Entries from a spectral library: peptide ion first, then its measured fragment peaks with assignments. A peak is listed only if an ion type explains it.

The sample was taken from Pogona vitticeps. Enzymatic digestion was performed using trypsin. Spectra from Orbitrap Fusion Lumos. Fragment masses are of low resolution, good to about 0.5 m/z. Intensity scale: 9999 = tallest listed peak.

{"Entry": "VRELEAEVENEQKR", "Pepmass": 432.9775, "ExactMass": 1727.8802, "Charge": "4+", "moz": [452.17,516.40,528.41,551.93,560.43,599.45,607.57,616.61,627.46,656.41,657.41,670.51,674.43,680.42,698.46,785.48,786.43,803.44,827.49,902.51], "i": [9999,3779,835,5444,1470,2048,1686,598,7387,690,1326,707,5273,577,2834,689,1632,6523,1413,2590], "ann": ["y7²⁺","y8²⁺","b9²⁺","y9²⁺","y4","a5","y10-H2O²⁺","y10²⁺","b5","y5-H2O","y5-NH3","a6","y5","b6-H2O","b6","y6-H2O","y6-NH3","y6","b7","y7"]}
Assignment confidence: 0.99